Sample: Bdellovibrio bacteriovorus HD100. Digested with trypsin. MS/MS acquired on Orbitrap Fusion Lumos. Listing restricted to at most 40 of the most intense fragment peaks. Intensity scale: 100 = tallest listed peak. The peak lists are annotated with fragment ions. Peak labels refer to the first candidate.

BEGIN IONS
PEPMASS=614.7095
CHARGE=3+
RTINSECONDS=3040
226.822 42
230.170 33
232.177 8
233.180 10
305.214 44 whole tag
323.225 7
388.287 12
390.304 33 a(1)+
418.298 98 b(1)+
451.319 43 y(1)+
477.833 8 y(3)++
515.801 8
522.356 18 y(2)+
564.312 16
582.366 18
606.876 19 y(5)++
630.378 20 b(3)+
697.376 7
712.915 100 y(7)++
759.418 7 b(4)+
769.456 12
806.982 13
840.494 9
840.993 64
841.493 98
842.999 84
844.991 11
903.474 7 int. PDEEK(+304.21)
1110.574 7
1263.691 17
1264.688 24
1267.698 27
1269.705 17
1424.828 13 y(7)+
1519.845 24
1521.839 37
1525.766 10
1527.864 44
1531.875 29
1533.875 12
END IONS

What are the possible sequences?
(+304.21)-LPDEEK(+304.21)AK(+304.21) (99%)

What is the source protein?
Tryptophan 2,3-dioxygenase (kynA, Q6MM37), residues 212 to 219.

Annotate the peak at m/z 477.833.
Identity of m/z 477.833: y(3)++ - the last 3 residues (KAK), charge 2+.